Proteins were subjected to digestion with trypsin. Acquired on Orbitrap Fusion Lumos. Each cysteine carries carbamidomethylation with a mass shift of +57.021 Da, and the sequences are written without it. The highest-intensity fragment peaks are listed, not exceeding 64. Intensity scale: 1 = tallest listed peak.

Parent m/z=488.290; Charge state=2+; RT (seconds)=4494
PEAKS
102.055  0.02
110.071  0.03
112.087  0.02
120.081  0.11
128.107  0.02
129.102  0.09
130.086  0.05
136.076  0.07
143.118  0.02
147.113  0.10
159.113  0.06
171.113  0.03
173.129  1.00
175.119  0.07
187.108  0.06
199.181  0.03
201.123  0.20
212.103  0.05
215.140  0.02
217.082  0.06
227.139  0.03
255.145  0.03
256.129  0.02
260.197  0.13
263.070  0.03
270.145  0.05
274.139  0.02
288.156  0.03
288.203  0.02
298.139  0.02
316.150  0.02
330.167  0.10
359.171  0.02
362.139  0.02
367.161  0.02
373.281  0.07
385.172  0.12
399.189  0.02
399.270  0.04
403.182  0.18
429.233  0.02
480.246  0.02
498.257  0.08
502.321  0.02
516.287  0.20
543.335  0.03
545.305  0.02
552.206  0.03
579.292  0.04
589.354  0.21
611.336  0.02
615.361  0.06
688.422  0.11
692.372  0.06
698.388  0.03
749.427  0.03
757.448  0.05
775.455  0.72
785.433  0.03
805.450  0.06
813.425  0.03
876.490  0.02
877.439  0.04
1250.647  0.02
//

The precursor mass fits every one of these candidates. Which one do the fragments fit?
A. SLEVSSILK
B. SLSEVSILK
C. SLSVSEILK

Option C: SLSVSEILK.

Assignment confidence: 0.99
Annotation: immonium E at 102.055, y(1)-H2O at 129.102, y(1)-NH3 at 130.086, y(1) at 147.113, internal SV-CO at 159.113, a(2) at 173.129, internal SV at 187.108, b(2) at 201.123, internal SE at 217.082, internal SVS-H2O at 256.129, y(2) at 260.197, b(3)-H2O at 270.145, internal SVS at 274.139, b(3) at 288.156, internal VSE-H2O at 298.139, internal VSE at 316.150, internal SEI at 330.167, y(3) at 373.281, internal SVSE at 403.182, internal VSEI at 429.233, y(4) at 502.321, y(5) at 589.354, y(6) at 688.422, y(7)-H2O at 757.448, y(7) at 775.455